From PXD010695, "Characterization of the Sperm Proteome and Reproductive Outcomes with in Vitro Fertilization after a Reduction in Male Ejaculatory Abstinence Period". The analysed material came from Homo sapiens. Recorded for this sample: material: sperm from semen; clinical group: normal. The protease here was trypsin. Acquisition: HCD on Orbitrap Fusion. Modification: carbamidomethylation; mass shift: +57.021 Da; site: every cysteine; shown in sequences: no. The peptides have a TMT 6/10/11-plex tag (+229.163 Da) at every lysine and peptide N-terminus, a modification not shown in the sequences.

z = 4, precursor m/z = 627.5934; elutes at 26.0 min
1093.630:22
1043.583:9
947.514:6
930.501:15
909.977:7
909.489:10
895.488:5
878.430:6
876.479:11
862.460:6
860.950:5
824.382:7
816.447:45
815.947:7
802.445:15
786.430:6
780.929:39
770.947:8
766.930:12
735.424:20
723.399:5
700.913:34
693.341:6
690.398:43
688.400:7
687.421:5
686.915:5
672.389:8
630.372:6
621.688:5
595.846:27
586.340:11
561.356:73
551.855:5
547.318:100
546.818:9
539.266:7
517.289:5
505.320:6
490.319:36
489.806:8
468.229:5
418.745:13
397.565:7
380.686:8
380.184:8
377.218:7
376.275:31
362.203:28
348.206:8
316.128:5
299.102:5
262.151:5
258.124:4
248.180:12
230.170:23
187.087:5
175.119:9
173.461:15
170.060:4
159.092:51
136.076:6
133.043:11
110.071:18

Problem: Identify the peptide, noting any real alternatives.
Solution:
- EVYKDPPLCAWEANK (firm, 99%)

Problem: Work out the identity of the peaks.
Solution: y1 (376.275), y2 (490.319), y3 (561.356), y4 (690.398), y5 (876.479), y6 (947.514), b4²⁺ (489.806), b5 (1093.630), b5²⁺ (547.318), b6²⁺ (595.846), b8²⁺ (700.913), b9²⁺ (780.929), b10²⁺ (816.447), b11²⁺ (909.489), y4-H2O (672.389), int(AW) (258.124), int(WE) (316.128), int(PPLC) (468.229), int(PPLCA) (539.266), int(VYKD) (735.424), imm C(cam) (133.043), imm Y (136.076), imm W (159.092), tag ion (230.170)

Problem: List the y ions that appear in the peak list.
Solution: y1, y2, y3, y4, y5 and y6.